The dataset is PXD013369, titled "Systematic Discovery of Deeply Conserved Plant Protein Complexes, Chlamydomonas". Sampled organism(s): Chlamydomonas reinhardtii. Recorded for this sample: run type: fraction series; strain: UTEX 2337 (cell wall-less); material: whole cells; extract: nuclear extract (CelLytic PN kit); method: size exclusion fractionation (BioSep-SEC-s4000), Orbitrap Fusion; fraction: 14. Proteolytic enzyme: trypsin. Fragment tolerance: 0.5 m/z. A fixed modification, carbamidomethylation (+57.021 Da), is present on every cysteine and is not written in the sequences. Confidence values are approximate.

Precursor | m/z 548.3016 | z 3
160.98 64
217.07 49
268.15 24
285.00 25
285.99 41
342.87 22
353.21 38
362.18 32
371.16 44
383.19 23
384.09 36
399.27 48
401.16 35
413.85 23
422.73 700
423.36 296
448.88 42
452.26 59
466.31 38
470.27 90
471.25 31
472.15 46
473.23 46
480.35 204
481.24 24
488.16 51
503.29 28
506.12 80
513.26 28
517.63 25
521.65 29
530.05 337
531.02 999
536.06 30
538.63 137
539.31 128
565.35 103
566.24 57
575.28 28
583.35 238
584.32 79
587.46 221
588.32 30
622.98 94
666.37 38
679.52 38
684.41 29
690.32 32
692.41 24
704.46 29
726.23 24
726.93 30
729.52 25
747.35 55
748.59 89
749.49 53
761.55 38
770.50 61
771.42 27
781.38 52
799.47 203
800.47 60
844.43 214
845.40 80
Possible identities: {"VSVLAITDPGDSDIIK": "99%"}
Modified residues: none | Monoisotopic mass: 1641.8825 Da | Share of listed intensity explained: 61% | Cleavages seen: 9 of 15 | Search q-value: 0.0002 | Taxon: Chlamydomonas reinhardtii | Measured neutral mass: 1641.883 Da
Peak identities:
  575.28 y5+
  690.32 y6+
  747.35 y7+
  844.43 y8+
  422.73 y8++
  480.35 y9++
  531.02 y10++
  587.46 y11++
  622.98 y12++
  679.52 y13++
  399.27 b4+
  470.27 b5+
  583.35 b6+
  684.41 b7+
  799.47 b8+
  268.15 b3-H2O+
  452.26 b5-H2O+
  565.35 b6-H2O+
  666.37 b7-H2O+
  781.38 b8-H2O+
  584.32 b6+ 13C
  800.47 b8+ 13C
  845.40 y8+ 13C